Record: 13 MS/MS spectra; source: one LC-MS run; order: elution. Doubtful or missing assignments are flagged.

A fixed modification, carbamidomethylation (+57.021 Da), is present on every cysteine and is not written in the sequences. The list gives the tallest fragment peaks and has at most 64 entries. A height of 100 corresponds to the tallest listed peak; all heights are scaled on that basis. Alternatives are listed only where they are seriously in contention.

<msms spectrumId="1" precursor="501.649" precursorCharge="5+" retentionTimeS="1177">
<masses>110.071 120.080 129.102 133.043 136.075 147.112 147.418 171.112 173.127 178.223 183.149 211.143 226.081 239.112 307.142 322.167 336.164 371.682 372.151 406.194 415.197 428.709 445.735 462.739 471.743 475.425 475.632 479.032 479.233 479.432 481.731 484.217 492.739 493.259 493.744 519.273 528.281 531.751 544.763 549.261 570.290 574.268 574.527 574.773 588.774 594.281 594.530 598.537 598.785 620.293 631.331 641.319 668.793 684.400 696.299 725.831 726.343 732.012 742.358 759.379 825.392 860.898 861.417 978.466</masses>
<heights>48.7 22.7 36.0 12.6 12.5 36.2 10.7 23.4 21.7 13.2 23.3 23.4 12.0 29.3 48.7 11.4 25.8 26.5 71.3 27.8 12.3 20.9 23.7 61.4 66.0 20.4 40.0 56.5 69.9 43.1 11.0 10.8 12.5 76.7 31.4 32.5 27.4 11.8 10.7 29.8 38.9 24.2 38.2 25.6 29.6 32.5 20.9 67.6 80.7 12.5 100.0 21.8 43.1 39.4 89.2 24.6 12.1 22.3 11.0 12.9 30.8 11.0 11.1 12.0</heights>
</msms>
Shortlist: {"LPTHTPHASLICNTHKPYECK": "99%"}
Matched intensity: 43%
Bonds covered: 12 of 20
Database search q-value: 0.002
Residues the ladder does not order: T3-H7, T14-K16, P17-E19
Fragment assignments: 696.299 -> y(5); 479.233 -> y(20)^5+i; 471.743 -> b(9)^2; 462.739 -> b(9)-H2O^2; 479.032 -> y(20)^5; 110.071 -> immonium H; 307.142 -> y(2); 668.793 -> y(10)^2; 479.432 -> y(20)^5+2i; 147.112 -> y(1); 129.102 -> y(1)-H2O; 519.273 -> b(10)-H2O^2; 825.392 -> y(13)^2; 588.774 -> y(9)^2; 528.281 -> b(10)^2; 336.164 -> internal PTH; 574.268 -> y(14)^3; 211.143 -> b(2); 183.149 -> a(2); 133.043 -> immonium C(cam); 136.075 -> immonium Y; 531.751 -> y(8)^2; 860.898 -> y(14)^2

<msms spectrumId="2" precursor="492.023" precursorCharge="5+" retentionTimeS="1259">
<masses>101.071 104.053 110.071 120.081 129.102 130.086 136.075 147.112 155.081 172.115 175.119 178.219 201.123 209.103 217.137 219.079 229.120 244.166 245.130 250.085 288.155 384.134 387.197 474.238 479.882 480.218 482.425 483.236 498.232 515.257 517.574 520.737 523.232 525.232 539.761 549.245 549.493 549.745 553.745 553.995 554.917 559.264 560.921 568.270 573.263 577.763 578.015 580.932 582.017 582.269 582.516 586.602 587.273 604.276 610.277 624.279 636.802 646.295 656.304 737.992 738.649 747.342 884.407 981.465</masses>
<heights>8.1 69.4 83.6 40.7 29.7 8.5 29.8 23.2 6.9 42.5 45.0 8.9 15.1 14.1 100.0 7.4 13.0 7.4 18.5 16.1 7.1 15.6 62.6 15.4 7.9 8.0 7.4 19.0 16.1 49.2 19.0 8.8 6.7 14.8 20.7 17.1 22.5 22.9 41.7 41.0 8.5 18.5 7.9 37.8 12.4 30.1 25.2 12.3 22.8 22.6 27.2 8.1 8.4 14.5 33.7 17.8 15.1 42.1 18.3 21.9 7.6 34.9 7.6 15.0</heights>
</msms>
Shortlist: {"MIDMHAHYNAHGPPHTMQPDR": "99%"}
Matched intensity: 55%
Bonds covered: 13 of 20
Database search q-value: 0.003
Residues the ladder does not order: M1-I2, D3-H5, H7-A10, P19-D20
Fragment assignments: 217.137 -> a(2); 110.071 -> immonium H; 104.053 -> immonium M; 387.197 -> y(3); 515.257 -> y(4); 175.119 -> y(1); 646.295 -> y(5); 568.270 -> y(10)^2; 747.342 -> y(6); 610.277 -> y(16)^3; 136.075 -> immonium Y; 737.992 -> y(19)^3; 539.761 -> y(9)^2; 559.264 -> y(10)-H2O^2; 245.130 -> b(2); 498.232 -> y(4)-NH3; 384.134 -> internal DMH; 636.802 -> y(11)^2; 201.123 -> internal ID-CO; 981.465 -> y(8); 604.276 -> b(16)^3; 209.103 -> internal HA; 229.120 -> internal ID; 586.602 -> y(15)^3; 101.071 -> immonium Q; 884.407 -> y(7); 155.081 -> internal GP

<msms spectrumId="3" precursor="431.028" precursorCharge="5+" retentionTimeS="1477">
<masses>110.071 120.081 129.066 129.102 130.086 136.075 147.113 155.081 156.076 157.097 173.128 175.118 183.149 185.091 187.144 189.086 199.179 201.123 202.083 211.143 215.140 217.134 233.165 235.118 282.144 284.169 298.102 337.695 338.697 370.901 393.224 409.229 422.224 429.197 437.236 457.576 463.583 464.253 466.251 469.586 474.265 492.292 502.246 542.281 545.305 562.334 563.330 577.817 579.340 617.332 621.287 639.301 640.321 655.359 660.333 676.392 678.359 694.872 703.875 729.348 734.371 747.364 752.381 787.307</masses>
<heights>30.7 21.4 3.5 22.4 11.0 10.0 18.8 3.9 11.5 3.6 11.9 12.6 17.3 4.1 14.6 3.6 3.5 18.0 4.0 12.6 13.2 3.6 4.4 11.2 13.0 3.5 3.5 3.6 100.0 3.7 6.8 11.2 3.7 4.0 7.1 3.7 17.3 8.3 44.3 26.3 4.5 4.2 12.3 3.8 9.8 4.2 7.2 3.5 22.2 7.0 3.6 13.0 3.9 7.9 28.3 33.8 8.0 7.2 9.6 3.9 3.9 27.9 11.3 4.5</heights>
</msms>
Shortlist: no confident match

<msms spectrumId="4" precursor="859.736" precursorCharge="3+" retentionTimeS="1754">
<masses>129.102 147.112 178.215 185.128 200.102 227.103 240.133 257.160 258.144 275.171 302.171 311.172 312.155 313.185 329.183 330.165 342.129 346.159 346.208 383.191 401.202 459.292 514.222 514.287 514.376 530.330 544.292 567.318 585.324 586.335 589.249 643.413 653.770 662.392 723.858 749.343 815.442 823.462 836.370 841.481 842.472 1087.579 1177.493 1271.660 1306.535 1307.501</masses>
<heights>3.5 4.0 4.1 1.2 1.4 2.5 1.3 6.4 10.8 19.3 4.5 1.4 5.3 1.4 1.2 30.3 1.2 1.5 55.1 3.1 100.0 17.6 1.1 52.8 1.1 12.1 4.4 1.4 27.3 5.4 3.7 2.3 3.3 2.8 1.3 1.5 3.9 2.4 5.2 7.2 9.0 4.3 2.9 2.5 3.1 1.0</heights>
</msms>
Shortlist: {"ASVDAPPQVNVEVFCNTSMEASPK": "60%"}
Fragment assignments: 258.144 -> b(3); 147.112 -> y(1); 129.102 -> y(1)-H2O; 749.343 -> y(7); 313.185 -> y(3)-H2O; 240.133 -> b(3)-H2O

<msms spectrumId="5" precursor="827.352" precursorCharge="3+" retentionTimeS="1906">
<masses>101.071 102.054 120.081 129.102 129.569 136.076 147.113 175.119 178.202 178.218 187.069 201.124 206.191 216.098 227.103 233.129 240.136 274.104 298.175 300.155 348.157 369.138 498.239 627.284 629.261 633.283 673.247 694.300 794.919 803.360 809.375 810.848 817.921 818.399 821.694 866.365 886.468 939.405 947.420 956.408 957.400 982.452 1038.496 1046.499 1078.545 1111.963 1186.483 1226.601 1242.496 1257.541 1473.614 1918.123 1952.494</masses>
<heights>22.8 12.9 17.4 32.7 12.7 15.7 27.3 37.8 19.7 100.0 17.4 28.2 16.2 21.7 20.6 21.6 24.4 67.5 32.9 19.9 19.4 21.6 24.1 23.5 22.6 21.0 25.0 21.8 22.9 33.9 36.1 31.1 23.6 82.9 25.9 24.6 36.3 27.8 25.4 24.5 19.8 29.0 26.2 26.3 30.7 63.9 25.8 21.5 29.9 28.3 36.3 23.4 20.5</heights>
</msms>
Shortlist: {"GSISEEEQFSEATEEAEEGEHR": "90%"}
Matched intensity: 35%
Bonds covered: 10 of 21
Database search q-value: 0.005
Residues the ladder does not order: G1-I3, S4-E6, E7-Q8, S10-E11, T13-E14, E15-E17, G19-H21
Fragment assignments: 1111.963 -> y(19)^2; 175.119 -> y(1); 1473.614 -> y(13); 809.375 -> y(7)-H2O; 810.848 -> y(14)^2; 1257.541 -> y(11); 939.405 -> y(16)^2; 821.694 -> p-NH3^3; 1186.483 -> y(10); 866.365 -> y(15)-NH3^2; 956.408 -> y(8); 240.136 -> b(3)-H2O; 498.239 -> y(4); 627.284 -> y(5); 101.071 -> immonium Q; 629.261 -> y(11)^2; 957.400 -> y(8)+i; 120.081 -> immonium F; 102.054 -> immonium E

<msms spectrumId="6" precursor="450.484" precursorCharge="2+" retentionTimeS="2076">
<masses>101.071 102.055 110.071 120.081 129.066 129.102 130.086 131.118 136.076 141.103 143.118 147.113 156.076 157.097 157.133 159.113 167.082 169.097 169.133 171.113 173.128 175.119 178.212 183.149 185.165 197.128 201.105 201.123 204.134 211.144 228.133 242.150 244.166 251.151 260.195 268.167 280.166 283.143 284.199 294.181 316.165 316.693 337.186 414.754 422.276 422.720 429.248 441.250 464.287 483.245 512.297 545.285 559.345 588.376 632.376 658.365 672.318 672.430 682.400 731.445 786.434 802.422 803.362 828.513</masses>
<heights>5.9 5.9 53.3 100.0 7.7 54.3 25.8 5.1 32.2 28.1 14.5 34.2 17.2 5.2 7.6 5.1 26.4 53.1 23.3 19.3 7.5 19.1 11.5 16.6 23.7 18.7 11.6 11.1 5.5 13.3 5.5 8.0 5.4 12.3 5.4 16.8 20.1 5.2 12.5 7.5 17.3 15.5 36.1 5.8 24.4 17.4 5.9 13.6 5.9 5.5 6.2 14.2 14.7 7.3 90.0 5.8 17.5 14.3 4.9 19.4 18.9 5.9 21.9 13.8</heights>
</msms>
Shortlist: not identified

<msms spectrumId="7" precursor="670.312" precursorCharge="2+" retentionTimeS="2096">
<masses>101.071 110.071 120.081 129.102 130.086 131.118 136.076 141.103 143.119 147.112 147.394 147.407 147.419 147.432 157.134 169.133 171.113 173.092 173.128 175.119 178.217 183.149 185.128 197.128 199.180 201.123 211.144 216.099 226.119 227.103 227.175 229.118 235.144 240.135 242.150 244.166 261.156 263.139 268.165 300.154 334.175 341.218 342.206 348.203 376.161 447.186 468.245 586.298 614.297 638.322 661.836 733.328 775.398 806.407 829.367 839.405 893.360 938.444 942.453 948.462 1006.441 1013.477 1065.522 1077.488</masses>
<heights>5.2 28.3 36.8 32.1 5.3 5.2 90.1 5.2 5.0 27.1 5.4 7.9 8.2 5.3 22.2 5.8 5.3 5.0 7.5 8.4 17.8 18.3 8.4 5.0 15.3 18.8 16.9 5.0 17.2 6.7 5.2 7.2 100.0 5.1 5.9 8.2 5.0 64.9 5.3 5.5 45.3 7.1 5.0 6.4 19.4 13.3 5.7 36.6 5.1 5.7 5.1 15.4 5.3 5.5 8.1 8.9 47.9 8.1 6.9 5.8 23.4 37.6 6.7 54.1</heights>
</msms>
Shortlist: unknown

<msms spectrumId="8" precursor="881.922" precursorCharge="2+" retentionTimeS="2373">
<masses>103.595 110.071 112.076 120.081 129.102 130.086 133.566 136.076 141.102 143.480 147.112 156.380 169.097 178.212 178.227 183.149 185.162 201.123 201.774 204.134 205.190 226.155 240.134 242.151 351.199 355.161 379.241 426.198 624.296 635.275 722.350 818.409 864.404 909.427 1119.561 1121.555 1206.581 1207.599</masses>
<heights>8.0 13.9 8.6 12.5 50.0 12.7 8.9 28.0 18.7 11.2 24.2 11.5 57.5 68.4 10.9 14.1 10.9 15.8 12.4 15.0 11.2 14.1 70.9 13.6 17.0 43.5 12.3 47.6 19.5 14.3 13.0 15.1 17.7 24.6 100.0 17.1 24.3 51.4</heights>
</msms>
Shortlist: no peptide assigned

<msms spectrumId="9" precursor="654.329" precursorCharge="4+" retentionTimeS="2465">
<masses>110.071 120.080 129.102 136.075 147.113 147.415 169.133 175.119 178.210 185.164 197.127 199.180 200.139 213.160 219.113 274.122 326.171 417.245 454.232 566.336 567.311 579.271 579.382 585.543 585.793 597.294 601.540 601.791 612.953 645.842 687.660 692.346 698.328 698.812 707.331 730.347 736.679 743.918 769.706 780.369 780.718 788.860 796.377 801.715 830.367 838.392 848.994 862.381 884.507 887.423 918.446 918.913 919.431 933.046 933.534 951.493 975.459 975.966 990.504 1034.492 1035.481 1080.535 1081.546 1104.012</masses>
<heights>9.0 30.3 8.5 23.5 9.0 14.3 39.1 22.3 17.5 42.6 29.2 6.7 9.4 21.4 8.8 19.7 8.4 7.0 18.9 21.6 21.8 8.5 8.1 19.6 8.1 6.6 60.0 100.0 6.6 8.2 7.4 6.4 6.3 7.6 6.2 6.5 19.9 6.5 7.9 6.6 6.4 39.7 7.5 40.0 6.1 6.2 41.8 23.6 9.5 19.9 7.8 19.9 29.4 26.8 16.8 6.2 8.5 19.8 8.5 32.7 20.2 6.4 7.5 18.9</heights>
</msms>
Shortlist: no confident match

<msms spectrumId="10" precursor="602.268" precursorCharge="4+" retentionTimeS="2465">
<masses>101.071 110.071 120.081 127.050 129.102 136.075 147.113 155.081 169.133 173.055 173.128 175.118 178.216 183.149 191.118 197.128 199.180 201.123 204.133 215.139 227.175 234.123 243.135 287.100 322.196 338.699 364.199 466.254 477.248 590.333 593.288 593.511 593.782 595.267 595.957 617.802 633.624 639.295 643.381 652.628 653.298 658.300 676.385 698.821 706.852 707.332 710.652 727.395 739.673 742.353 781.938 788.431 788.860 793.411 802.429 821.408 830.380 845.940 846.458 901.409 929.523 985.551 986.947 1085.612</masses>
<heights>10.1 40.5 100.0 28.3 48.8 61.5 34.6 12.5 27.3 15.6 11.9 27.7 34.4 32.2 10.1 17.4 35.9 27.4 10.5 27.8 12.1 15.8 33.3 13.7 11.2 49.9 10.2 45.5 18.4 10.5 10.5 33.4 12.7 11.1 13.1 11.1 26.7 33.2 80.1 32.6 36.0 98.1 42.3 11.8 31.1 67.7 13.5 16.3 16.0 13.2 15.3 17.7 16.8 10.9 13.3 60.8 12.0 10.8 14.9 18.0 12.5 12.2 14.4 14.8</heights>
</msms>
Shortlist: {"GDNFGNCGTAHCLFQHILCGK": "98%"}
Matched intensity: 41%
Bonds covered: 12 of 20
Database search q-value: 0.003
Residues the ladder does not order: G1-D2, G8-A10, H11-Q15, L18-C19
Fragment assignments: 120.081 -> immonium F; 658.300 -> y(17)^3; 707.332 -> y(18)^3; 821.408 -> y(14)^2; 129.102 -> y(1)-H2O; 110.071 -> immonium H; 147.113 -> y(1); 243.135 -> y(6)^3; 639.295 -> y(16)^3; 706.852 -> y(11)^2; 477.248 -> y(4); 901.409 -> y(15)^2; 727.395 -> y(6); 173.055 -> b(2); 986.947 -> y(17)^2; 287.100 -> b(3); 204.133 -> y(2); 590.333 -> y(5); 364.199 -> y(6)^2; 101.071 -> immonium Q

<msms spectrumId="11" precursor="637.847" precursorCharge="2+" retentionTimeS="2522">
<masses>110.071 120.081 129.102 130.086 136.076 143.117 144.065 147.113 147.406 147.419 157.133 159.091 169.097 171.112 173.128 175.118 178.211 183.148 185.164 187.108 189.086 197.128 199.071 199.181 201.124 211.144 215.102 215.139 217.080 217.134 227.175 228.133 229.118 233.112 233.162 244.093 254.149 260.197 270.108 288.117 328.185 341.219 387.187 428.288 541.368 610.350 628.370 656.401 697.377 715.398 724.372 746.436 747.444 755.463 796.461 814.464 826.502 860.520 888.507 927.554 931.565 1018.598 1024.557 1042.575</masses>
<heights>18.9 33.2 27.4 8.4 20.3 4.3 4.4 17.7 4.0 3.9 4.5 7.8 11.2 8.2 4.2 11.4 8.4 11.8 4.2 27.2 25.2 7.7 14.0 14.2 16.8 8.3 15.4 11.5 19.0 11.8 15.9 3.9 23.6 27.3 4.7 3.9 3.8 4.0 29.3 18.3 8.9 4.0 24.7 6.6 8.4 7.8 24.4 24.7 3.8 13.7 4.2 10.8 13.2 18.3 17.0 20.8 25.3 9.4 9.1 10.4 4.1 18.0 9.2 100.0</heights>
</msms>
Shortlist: no peptide assigned

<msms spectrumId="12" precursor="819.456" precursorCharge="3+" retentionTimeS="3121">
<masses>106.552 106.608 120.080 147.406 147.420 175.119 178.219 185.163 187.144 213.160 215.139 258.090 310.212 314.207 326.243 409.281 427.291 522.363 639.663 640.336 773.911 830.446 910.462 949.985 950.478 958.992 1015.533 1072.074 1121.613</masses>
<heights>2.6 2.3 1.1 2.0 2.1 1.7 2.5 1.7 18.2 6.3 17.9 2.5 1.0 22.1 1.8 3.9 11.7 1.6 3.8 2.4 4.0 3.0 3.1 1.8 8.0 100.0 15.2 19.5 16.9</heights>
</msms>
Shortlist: {"TIVLIPCIGVLEQNNFSLNRR": "90%"}
Matched intensity: 93%
Bonds covered: 8 of 20
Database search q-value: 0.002
Residues the ladder does not order: T1-I2, G9-R20
Fragment assignments: 958.992 -> y(16)^2; 314.207 -> b(3); 1072.074 -> y(18)^2; 187.144 -> a(2); 215.139 -> b(2); 1121.613 -> y(19)^2; 1015.533 -> y(17)^2; 427.291 -> b(4); 950.478 -> y(16)-NH3^2; 213.160 -> internal IV; 773.911 -> y(13)^2; 409.281 -> b(4)-H2O; 910.462 -> y(15)^2; 830.446 -> y(14)^2; 258.090 -> internal PC; 326.243 -> internal IVL; 949.985 -> y(16)-H2O^2; 185.163 -> internal IV-CO; 175.119 -> y(1); 522.363 -> b(5)-H2O; 120.080 -> immonium F

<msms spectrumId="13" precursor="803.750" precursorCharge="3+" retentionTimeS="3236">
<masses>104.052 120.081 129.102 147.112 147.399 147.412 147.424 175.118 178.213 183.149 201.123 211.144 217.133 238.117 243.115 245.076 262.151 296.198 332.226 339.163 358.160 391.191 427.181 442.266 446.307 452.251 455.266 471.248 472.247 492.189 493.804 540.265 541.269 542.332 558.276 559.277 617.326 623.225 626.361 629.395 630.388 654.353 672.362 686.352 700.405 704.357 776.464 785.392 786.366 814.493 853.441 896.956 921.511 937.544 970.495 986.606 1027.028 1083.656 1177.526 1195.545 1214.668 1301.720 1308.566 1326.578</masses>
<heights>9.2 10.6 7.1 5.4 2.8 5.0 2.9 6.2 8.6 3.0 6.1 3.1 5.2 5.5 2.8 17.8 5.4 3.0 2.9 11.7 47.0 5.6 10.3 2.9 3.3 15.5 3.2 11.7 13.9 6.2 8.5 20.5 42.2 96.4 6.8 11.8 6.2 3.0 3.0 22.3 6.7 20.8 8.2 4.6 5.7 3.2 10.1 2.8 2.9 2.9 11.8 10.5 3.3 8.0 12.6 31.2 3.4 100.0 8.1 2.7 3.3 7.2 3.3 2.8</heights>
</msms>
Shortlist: {"TGPTIFSPFCSMPPLFPTVGKK": "99%"}
Matched intensity: 60%
Bonds covered: 12 of 21
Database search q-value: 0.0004
Residues the ladder does not order: T1-T4, P8-C10, P14-L15, P17-V19, G20-K21
Fragment assignments: 1083.656 -> y(10); 542.332 -> y(10)^2; 986.606 -> y(9); 629.395 -> y(6); 452.251 -> b(5)-H2O; 970.495 -> y(17)^2; 853.441 -> y(15)^2; 339.163 -> b(4)-H2O; 120.081 -> immonium F; 896.956 -> y(16)^2; 776.464 -> y(7); 104.052 -> immonium M; 493.804 -> y(9)^2; 1177.526 -> b(11)-H2O; 1301.720 -> y(12); 129.102 -> y(1)-H2O; 630.388 -> y(6)+i; 617.326 -> b(6); 492.189 -> internal SPFC; 201.123 -> internal TV; 238.117 -> b(3)-H2O; 147.112 -> y(1); 686.352 -> b(7)-H2O; 1027.028 -> y(18)^2; 1308.566 -> b(12)-H2O; 455.266 -> internal PPLF; 704.357 -> b(7); 211.144 -> internal PL; 183.149 -> internal PL-CO; 623.225 -> internal PFCSM; 332.226 -> y(3); 1326.578 -> b(12); 1195.545 -> b(11)

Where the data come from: Which instrument and fragmentation? Orbitrap Fusion ETD and HCD. These are synthetic peptides, not a digest.